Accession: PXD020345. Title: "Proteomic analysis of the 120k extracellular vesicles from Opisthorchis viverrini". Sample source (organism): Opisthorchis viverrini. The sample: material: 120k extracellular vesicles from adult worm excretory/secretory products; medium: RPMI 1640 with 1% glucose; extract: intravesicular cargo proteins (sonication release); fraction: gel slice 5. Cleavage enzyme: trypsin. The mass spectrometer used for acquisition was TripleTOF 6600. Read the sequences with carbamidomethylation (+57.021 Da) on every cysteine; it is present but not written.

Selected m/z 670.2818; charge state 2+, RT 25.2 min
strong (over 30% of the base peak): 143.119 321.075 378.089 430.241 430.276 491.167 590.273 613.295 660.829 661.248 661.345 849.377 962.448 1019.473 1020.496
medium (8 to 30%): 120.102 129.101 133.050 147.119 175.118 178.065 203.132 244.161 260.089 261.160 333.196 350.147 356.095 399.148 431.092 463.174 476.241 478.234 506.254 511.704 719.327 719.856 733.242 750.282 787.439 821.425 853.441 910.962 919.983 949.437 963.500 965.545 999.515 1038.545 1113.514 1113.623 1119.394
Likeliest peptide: CCGLCVCPWK
Est. probability: 0.90
Modifications: only the fixed ones
Precursor error: +11.1 ppm
Share of listed intensity explained: 38%
Bond coverage: 6 of 9
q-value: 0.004
Explained peaks: 129.101 -> y1-H2O | 321.075 -> b2 | 333.196 -> y2 | 378.089 -> b3 | 430.241 -> y3 | 463.174 -> a4 | 491.167 -> b4 | 590.273 -> y4 | 661.248 -> p-H2O++ | 750.282 -> b6 | 849.377 -> y6 | 962.448 -> y7 | 1019.473 -> y8